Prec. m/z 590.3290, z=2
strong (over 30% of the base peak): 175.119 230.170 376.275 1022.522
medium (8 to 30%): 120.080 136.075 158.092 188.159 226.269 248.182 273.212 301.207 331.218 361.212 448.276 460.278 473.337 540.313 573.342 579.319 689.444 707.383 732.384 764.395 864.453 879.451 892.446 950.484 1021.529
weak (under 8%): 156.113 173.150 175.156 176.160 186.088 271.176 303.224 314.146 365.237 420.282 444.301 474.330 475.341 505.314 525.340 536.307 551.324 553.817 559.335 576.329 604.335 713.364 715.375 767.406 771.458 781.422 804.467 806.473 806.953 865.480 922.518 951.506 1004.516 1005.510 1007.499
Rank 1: [TMT6plex]-AFMQGQLR
Conf.: 99%
Modifications: a TMT 6/10/11-plex tag on the N-terminus
Formula: C49[13C]4H87N14[15N]O13S
Precursor mass error: +0.1 ppm
Backbone bonds with an ion: 7 of 7
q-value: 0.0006
Protein match: ATP-dependent DNA helicase Q4 (RECQL4, O94761)
Protein positions: 759-766
Neutral mass: 1178.643 Da
Residues the ladder does not order: none
Annotated peaks: y1 at 175.119, y6 at 732.384, y7 at 879.451, b1 at 301.207, b2 at 448.276, b3 at 579.319, b4 at 707.383, b5 at 764.395, b6 at 892.446, y1-17 at 158.092, y2-17 at 271.176, a1 at 273.212, a2 at 420.282, a3 at 551.324, internal-QGQ at 314.146, imm. F at 120.080, cleaved tag at 230.170

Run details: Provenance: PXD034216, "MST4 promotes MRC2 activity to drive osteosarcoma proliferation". Material from Homo sapiens was analysed. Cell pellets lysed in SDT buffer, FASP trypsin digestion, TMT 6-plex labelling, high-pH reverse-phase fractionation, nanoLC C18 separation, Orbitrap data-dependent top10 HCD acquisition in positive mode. Experimental condition: strain: SaOS-2; material: osteosarcoma cells; tmt mix: MST4 overexpression and empty vector control, three replicates each. The protein sample was treated with trypsin for digestion. Spectra were acquired by HCD fragmentation; the instrument was Orbitrap Fusion.